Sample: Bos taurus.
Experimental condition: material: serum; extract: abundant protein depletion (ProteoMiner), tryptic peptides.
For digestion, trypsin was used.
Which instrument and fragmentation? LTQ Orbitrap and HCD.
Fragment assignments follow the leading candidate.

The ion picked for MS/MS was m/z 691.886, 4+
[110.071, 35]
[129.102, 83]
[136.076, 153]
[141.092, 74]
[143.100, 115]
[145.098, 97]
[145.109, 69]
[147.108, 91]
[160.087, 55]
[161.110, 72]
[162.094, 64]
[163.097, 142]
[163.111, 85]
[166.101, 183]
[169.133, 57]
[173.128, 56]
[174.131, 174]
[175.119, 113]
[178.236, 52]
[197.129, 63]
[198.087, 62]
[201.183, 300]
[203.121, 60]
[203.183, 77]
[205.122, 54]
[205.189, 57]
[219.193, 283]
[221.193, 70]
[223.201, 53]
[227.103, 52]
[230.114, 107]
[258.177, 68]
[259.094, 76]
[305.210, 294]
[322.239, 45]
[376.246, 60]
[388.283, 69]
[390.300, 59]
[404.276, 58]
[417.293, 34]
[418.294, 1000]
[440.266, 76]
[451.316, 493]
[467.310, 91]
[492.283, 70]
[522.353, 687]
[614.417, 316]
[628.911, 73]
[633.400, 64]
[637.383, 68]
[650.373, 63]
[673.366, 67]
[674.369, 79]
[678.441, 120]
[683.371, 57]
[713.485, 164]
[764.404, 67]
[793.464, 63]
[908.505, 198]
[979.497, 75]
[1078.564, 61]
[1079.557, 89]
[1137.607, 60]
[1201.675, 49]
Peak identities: 451.316 [y1], 522.353 [y2], 678.441 [y4], 793.464 [y5], 908.505 [y6], 1137.607 [y8], 418.294 [b1], 614.417 [b3], 713.485 [b4], 390.300 [a1], 305.210 [tag ion]
Possible identities:
1. (+304.21)-IPVVTQGSNVQSLTQDDGVAK(+304.21) (prob. 0.90)
Intensity explained: 44%; Bonds covered: 9 of 20; Source protein: Complement C3 (C3, Q2UVX4); Position in protein: 386-406; Organism: Bos taurus; Observed mass: 2763.515 Da